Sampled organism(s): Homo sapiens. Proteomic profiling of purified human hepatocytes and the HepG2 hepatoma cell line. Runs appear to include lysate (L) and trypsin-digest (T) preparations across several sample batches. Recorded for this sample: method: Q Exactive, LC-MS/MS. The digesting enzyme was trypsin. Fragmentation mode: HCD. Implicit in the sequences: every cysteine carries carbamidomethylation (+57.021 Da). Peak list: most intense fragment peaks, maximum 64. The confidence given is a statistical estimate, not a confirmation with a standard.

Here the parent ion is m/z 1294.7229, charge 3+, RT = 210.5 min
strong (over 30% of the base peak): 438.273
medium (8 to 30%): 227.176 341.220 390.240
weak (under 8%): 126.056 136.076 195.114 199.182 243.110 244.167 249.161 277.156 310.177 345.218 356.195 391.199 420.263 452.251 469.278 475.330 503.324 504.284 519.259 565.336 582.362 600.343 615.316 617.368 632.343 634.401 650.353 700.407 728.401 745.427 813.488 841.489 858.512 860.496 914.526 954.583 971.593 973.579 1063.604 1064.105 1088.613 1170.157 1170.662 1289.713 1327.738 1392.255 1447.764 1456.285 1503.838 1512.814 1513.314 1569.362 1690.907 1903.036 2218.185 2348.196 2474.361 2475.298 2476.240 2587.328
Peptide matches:
- IIYLNQLLQEDSLNVADLTSLRAPLDIPIPDPPPK, 99%
Modified residues: none; Calculated monoisotopic mass: 3881.1190 Da; Error: +7.2 ppm; Bond coverage: 19 of 34; Protein's organism: Homo sapiens; Measured neutral mass: 3881.147 Da
Fragment annotation: 438.273: y4+; 341.220: y3+; 390.240: b3+; 227.176: b2+; 745.427: b6+; 244.167: y2+; 728.401: b6-NH3+; 858.512: b7+; 356.195: internal LNQ; 1513.314: y28++ 13C; 632.343: y6-H2O+; 841.489: b7-NH3+; 199.182: a2+; 136.076: imm Y; 973.579: y9+; 650.353: y6+; 243.110: internal NQ; 860.496: y8+; 469.278: internal LNQL; 277.156: y5++; 971.593: b8+; 519.259: internal YLNQ; 195.114: internal PP; 503.324: b4+; 391.199: internal YLN; 1512.814: y28++; 1170.662: y22++ 13C; 1392.255: y26++; 617.368: b5+; 1064.105: y20++ 13C; 1456.285: y27++; 1327.738: y25++; 1447.764: y27-NH3++; 475.330: a4+; 420.263: y4-H2O+; 1170.157: y22++; 504.284: internal IYLN; 1063.604: y20++; 600.343: b5-NH3+; 1569.362: y29++; 1088.613: y10+